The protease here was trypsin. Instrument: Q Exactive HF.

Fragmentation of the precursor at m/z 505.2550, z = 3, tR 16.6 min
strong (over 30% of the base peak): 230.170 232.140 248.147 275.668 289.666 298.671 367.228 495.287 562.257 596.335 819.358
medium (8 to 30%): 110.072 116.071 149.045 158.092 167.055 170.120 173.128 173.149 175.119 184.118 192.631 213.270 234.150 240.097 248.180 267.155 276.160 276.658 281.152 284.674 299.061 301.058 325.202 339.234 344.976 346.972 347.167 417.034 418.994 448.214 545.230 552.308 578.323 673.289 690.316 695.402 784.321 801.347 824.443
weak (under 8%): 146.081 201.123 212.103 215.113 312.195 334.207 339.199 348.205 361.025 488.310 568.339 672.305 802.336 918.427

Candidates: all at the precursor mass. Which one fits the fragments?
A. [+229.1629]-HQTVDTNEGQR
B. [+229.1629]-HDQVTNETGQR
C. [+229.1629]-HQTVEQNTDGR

Option C. Matching the b and y ions to the spectrum gives 11 for A, 3 for B and 17 for C.

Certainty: very high
Fragment assignments:
110.072 → Imm-H
158.092 → y1-NH3
173.128 → int(TV-CO)
175.119 → y1
184.118 → b1^2
201.123 → int(TV)
215.113 → y2-NH3
230.170 → cleaved tag
232.140 → y2
248.147 → b2^2
289.666 → b3-H2O^2
298.671 → b3^2
339.199 → b4-H2O^2
339.234 → a1
347.167 → y3
348.205 → b4^2
367.228 → b1
448.214 → y4
495.287 → b2
545.230 → y5-NH3
562.257 → y5
568.339 → a3
578.323 → b3-H2O
596.335 → b3
672.305 → y6-H2O
673.289 → y6-NH3
690.316 → y6
695.402 → b4
801.347 → y7-H2O
802.336 → y7-NH3
819.358 → y7
824.443 → b5
918.427 → y8